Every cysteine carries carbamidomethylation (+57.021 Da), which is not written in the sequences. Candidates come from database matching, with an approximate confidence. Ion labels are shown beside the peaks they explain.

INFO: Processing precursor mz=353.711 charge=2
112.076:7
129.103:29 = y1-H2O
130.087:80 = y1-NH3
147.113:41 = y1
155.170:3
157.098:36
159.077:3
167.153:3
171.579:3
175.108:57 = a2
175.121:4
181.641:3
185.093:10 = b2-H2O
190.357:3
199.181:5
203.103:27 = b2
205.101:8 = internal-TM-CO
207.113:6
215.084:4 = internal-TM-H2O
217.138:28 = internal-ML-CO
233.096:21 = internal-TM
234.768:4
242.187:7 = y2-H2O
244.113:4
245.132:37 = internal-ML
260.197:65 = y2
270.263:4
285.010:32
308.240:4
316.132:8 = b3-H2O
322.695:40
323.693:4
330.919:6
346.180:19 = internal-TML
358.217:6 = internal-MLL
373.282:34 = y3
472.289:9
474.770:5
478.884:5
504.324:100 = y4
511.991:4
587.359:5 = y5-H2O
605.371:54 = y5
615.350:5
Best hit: TTMLLK - confident
Mods: none; Intensity explained: 76%; Cleavages seen: 5 of 5; Protein match: Protein odr-4 homolog (ODR4, Q5SWX8); Organism: Homo sapiens; Observed mass: 705.407 Da; Order not shown by the fragments: none

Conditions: The sample comes from Homo sapiens. Digestion was done with trypsin. Frag. method: HCD.